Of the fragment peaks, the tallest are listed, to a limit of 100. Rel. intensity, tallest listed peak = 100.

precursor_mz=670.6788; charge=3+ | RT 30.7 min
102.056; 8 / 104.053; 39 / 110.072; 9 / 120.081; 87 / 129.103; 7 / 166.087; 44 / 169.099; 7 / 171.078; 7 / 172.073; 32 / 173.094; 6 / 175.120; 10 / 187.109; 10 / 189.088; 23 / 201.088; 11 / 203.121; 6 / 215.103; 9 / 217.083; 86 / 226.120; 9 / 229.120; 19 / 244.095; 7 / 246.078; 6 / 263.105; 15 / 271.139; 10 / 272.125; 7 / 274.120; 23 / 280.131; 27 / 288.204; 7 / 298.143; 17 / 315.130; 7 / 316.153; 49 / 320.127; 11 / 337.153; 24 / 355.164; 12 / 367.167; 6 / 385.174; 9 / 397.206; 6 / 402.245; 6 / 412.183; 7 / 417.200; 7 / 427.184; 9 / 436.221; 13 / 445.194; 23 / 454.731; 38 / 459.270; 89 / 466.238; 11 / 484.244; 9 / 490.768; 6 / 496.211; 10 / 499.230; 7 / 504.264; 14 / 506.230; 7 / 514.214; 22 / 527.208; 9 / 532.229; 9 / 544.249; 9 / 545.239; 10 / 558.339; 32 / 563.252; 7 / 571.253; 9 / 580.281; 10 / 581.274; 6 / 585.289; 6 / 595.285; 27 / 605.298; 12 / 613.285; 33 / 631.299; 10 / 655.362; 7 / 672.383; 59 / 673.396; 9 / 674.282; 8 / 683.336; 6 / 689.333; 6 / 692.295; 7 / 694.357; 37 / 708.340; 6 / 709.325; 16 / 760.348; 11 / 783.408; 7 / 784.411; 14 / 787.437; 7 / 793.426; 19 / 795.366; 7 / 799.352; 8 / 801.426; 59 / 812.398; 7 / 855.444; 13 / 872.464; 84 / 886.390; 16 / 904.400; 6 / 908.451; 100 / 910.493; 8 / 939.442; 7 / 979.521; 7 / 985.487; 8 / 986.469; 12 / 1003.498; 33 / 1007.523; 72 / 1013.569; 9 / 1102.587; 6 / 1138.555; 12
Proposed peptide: LSHQEVVDVMAENVGNLR - 0.99
PTMs: none
Elemental formula: C84H140N26O29S
Monoisotopic mass: 2009.0000 Da
Share of listed intensity explained: 52%
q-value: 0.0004
Protein match: Probable 6-oxopurine nucleoside phosphorylase (SAMN02745219_01221, A0A1M6EJX7)
Location: 214-231
Explained peaks:
- y1, 175.12
- y2, 288.20
- y3, 402.25
- y4, 459.27
- y5, 558.34
- y6, 672.38
- y7, 801.43
- y8, 872.46
- y9, 1003.50
- b4, 466.24
- b5, 595.29
- b5 2+, 298.14
- b6, 694.36
- b7, 793.43
- b8, 908.45
- b8 2+, 454.73
- b9, 1007.52
- b9 2+, 504.26
- b10, 1138.56
- b11 2+, 605.30
- y6-NH3, 655.36
- y7-H2O, 783.41
- y8-NH3, 855.44
- y9-H2O, 985.49
- y9-NH3, 986.47
- a9, 979.52
- internal GN, 172.07
- internal AE-CO, 173.09
- internal VD-CO, 187.11
- internal AE, 201.09
- internal VD, 215.10
- internal EV, 229.12
- internal EN, 244.10
- internal AEN, 315.13
- immonium E, 102.06
- immonium M, 104.05
- immonium H, 110.07

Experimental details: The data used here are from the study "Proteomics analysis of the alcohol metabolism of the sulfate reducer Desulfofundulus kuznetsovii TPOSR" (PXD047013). Organism(s): Desulfofundulus sp. TPOSR. Recorded for this sample: strain: TPOSR (DSM 110707); genome: GCF_011393055.1; material: cells; treatment: methanol (20 mM) as electron donor; time: mid-exponential phase. Digestion: trypsin. The measurements used Orbitrap Exploris 480 as the mass spectrometer and HCD for fragmentation.